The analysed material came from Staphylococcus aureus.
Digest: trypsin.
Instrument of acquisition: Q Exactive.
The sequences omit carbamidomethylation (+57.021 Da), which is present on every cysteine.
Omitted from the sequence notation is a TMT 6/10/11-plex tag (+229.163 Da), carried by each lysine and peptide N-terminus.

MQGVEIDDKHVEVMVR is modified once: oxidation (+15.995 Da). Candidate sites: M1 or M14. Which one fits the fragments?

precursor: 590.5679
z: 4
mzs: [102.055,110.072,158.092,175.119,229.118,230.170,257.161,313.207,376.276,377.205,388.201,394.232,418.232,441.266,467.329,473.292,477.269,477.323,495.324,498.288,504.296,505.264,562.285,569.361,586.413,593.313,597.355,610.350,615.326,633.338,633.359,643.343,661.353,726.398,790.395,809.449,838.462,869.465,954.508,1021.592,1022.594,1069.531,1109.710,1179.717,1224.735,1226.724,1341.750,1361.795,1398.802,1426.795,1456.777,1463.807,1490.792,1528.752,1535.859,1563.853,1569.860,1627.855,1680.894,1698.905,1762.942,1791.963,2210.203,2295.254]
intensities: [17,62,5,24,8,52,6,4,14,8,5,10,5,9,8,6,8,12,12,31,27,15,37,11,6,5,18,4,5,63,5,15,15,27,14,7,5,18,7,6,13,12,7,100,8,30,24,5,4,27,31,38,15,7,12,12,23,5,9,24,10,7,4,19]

M1 is the modified position, so the peptide reads M[Oxidation]QGVEIDDKHVEVMVR. M1 fits b(3) at 562.285, y(5) at 633.338 and y(8) at 1226.724; the alternative, M14, fails to.

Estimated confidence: 99%
Annotated peaks: y(1) at 175.119 | y(4) at 504.296 | y(5) at 633.338 | y(7) at 869.465 | y(8) at 1226.724 | y(9) at 1341.750 | y(10) at 1456.777 | y(11) at 1569.860 | y(12) at 1698.905 | b(1) at 377.205 | b(2) at 505.264 | b(3) at 562.285 | b(4) at 661.353 | b(5) at 790.395 | b(9) at 1490.792 | b(10) at 1627.855 | y(1)-NH3 at 158.092 | y(2)-NH3 at 257.161 | y(3)-NH3 at 388.201 | y(5)-H2O at 615.326 | y(12)-H2O at 1680.894 | b(2)-CH4SO at 441.266 | b(3)-CH4SO at 498.288 | b(4)-CH4SO at 597.355 | b(4)-H2O at 643.343 | b(5)-CH4SO at 726.398 | b(7)-CH4SO at 954.508 | b(8)-CH4SO at 1069.531 | b(9)-CH4SO at 1426.795 | b(10)-CH4SO at 1563.853 | b(12)-CH4SO at 1791.963 | a(2) at 477.269 | a(4) at 633.359 | VE internal at 229.118 | KH-CO internal at 467.329 | DK internal at 473.292 | KH internal at 495.324 | DKH internal at 610.350 | immonium E at 102.055 | immonium H at 110.072 | tag ion at 230.170